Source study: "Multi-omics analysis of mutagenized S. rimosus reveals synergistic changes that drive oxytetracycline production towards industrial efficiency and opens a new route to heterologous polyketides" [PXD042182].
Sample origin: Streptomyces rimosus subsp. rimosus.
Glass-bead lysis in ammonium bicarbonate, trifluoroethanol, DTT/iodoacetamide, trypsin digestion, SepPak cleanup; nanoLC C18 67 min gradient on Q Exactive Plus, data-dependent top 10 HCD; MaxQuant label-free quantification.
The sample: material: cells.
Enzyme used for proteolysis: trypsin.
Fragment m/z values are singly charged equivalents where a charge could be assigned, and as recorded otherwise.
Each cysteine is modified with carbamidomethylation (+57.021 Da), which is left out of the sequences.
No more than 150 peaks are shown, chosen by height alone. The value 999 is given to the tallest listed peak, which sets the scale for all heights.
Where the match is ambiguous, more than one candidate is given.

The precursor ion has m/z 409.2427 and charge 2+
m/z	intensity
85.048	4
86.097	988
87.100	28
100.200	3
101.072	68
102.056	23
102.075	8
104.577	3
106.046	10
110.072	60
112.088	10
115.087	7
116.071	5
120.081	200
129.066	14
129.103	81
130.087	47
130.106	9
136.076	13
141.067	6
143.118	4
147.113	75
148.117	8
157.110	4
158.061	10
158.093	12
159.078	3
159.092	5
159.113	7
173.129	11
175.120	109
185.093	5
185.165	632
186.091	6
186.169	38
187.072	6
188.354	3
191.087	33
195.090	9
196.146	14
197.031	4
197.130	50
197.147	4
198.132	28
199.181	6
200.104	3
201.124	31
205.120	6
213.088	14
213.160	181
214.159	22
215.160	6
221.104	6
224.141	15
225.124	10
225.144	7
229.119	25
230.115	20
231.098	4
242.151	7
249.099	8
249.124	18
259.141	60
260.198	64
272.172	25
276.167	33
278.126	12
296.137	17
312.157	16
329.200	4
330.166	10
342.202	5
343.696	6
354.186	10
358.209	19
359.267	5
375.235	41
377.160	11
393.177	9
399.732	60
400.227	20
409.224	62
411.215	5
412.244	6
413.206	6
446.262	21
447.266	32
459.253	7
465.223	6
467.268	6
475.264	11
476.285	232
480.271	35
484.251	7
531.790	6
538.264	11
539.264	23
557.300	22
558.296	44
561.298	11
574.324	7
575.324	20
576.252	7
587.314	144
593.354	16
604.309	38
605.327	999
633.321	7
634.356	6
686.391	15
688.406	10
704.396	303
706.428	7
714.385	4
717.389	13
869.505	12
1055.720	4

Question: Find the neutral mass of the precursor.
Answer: M = (m/z − 1.00728) × 2 = 816.471 Da.

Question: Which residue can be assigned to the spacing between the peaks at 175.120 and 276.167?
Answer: The observed gap, 101.047, agrees with the residue mass of threonine (T), 101.048.

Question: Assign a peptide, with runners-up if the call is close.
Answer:
#1 IVETVTR (very high, 99%)

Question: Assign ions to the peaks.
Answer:
86.097,L/I immonium
87.100,L/I immonium 13C
102.056,E immonium
112.088,R-NH3 immonium
157.110,y1-H2O
158.093,y1-NH3
173.129,int(TV-CO)
175.120,y1
185.165,a2
186.169,a2 13C
201.124,int(TV)
213.088,int(ET-H2O)
213.160,b2
229.119,int(VE)
231.098,int(ET)
259.141,y2-NH3
276.167,y2
312.157,int(VET-H2O)
330.166,int(VET)
342.202,b3
343.696,y6-H2O++
358.209,y3-NH3
375.235,y3
459.253,y4-NH3
476.285,y4
587.314,y5-H2O
605.327,y5
686.391,y6-H2O
704.396,y6

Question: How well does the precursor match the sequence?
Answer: Computed m/z 409.2425, giving +0.4 ppm error.